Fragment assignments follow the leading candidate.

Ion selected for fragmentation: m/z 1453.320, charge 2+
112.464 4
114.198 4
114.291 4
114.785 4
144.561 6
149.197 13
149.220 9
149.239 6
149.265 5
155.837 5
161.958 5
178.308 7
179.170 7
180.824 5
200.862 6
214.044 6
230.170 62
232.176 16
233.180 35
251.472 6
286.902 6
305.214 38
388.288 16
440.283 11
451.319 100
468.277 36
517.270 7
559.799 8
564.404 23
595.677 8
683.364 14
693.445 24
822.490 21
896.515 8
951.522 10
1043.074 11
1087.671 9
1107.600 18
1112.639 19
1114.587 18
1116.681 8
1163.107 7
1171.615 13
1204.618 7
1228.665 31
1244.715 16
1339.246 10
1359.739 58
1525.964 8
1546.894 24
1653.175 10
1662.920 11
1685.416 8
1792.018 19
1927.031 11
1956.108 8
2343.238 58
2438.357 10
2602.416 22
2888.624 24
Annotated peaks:
451.319: y(1)
1359.739: b(6)
305.214: whole tag
468.277: b(1)
1546.894: y(7)
693.445: y(3)
564.404: y(2)
822.490: y(4)
1792.018: b(7)
1114.587: y(6)
1244.715: b(5)
683.364: b(3)
1171.615: b(11)++
440.283: a(1)
2438.357: y(12)
951.522: y(5)
896.515: b(7)++
1163.107: b(11)-NH3++
Candidate: [TMTpro]-YSQK[TMTpro]EDK[TMTpro]YEEEIK[TMTpro], confident
Chemical formula: C106[13C]28H213N21[15N]8O40
Explained intensity: 46%
Backbone bonds with an ion: 10 of 12
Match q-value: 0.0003
Measured neutral mass: 2904.625 Da

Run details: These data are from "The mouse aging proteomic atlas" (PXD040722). The sample was obtained from Mus musculus. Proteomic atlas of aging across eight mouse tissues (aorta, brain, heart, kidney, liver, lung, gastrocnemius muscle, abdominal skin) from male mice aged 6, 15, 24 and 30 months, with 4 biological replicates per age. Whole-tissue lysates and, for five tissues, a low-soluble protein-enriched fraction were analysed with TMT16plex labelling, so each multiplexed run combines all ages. Sample details: strain: C57BL/6J; genotype: wild type; mixed in run: ages 6, 15, 24 and 30 months. The digesting enzyme was trypsin. The data come from Orbitrap Fusion Lumos.